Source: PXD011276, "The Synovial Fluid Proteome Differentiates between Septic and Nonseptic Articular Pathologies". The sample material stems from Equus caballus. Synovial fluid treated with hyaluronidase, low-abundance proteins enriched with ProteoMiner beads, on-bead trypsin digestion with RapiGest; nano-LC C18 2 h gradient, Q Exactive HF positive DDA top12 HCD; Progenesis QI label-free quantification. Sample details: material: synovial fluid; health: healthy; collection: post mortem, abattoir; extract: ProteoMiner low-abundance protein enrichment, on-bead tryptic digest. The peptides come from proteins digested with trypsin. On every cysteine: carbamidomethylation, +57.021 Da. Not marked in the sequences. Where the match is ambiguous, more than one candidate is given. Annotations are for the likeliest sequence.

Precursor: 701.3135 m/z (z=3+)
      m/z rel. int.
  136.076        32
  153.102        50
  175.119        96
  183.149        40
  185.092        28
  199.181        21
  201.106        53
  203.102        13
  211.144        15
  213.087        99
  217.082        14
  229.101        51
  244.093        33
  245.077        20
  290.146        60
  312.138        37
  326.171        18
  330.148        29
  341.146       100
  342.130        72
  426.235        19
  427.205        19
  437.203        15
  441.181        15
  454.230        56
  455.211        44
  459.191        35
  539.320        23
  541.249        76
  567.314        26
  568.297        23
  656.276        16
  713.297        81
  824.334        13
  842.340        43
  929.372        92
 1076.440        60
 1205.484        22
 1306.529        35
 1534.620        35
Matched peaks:
  175.119 y1
  183.149 a2
  185.092 int. PD-CO
  201.106 int. PM-CO
  211.144 b2
  213.087 int. PD
  217.082 int. SE
  229.101 int. PM
  244.093 int. DQ
  290.146 y2
  312.138 int. PMT-H2O
  326.171 b3
  330.148 int. PMT
  341.146 int. PDQ
  426.235 a4
  427.205 y3
  437.203 b4-NH3
  454.230 b4
  459.191 int. PMTE
  539.320 a5
  541.249 y4
  567.314 b5
  656.276 y5
  713.297 y6
  824.334 y7-H2O
  842.340 y7
  929.372 y8
  1076.440 y9
  1205.484 y10
  1306.529 y11
  1534.620 y13
Putative peptide: LPDQLPMTEFSEGDNHDR isolated at M+1, 0.85
Modifications: none; Chemical formula: C88H133N25O33S; Share of listed intensity explained: 82%; Backbone bonds with an ion: 15 of 17; Protein: Clusterin (CLU, Q29482); Residues: 265-282; Neutral mass: 2100.919 Da (M+1 peak); Order not fixed by the main ion series: L1-P2, P6-M7